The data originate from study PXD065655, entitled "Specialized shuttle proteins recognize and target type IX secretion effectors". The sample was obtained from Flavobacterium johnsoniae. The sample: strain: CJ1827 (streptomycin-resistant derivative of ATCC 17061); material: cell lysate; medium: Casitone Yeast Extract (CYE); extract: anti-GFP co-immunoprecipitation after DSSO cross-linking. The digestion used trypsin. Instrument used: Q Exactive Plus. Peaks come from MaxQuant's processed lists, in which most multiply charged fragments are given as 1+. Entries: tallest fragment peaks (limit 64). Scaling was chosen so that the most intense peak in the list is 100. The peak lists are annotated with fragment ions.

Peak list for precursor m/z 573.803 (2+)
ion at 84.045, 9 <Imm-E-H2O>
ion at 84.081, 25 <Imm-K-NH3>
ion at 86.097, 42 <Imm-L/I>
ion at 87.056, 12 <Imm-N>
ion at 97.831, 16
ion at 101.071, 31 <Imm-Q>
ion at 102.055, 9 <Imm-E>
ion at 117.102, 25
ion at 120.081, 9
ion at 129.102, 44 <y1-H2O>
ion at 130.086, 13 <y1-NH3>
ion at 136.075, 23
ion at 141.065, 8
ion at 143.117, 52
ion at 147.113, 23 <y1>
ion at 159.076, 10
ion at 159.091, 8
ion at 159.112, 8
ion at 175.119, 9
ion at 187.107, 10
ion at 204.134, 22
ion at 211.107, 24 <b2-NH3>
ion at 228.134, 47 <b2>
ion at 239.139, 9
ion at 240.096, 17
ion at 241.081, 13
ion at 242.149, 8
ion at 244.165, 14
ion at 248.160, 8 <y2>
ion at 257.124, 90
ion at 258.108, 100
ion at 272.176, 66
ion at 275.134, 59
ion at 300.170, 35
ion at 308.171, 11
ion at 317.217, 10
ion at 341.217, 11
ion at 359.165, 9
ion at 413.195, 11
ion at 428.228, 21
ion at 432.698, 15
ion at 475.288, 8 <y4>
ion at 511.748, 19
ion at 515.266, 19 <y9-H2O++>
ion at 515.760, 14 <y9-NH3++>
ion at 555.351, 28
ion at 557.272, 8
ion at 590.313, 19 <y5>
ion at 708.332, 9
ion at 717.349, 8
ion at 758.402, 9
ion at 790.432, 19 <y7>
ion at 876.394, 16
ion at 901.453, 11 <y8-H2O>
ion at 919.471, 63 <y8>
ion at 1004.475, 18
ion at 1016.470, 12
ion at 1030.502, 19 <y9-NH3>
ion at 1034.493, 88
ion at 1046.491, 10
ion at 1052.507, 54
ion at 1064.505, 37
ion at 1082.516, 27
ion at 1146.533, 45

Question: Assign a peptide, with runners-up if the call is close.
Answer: {"VQETVDNLTK": 0.99}

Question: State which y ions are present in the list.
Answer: y1, y2, y4, y5, y7 and y8.